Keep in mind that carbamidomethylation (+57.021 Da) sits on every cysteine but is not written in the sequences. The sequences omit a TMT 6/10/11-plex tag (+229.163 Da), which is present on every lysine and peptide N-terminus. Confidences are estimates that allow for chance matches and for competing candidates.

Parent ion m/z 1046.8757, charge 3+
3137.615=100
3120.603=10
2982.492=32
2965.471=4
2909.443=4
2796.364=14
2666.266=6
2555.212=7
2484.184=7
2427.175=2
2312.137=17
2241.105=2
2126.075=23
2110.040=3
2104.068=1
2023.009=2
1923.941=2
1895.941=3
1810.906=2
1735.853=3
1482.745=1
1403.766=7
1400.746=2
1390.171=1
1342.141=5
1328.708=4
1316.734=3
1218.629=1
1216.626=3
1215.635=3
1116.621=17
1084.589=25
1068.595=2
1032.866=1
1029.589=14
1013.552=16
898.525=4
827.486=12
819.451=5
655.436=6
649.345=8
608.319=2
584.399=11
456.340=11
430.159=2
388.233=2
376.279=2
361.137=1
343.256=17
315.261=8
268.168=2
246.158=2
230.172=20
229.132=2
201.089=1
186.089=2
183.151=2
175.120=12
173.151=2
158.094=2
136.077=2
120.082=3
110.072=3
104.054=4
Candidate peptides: {"LIQAGDADAMLAGGAESTVSPLGIGGFAAAR, carrying a sodium ion in place of a proton (+21.982 Da) at an undetermined site": "90%"}
Protein match: 3-oxoacyl-[acyl-carrier-protein] synthase 2 (fabF, Q0K8M3)
Fragment assignments:
104.054,imm M
120.082,imm F
158.094,y(1)-NH3
175.120,y(1)
186.089,AGG internal
229.132,y(2)-NH3
230.172,intact tag
246.158,y(2)
268.168,PLG internal
315.261,a(1)
343.256,b(1)
388.233,y(4)
456.340,b(2)
584.399,b(3)
649.345,y(7)
655.436,b(4)
819.451,y(9)
827.486,b(6)
898.525,b(7)
1013.552,b(8)
1029.589,y(11)
1084.589,b(9)
1116.621,y(12)
1215.635,b(10)
1316.734,y(14)
1328.708,b(11)
1342.141,y(29)(2+)
1390.171,y(30)-NH3(2+)
1403.766,y(15)
1735.853,b(16)
1810.906,y(20)
1895.941,a(18)
1923.941,b(18)
2023.009,b(19)
2110.040,b(20)
2126.075,y(23)
2241.105,y(24)
2312.137,y(25)
2427.175,y(26)
2484.184,y(27)
2555.212,y(28)
2666.266,y(29)-NH3
2796.364,y(30)

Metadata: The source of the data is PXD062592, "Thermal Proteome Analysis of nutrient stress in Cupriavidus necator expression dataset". Material from Cupriavidus necator H16 was analysed. Recorded for this sample: strain: H16; material: cells. For digestion, trypsin was used. The instrument was Q Exactive. Where isotope peaks gave a fragment's charge, it was converted to its singly charged m/z.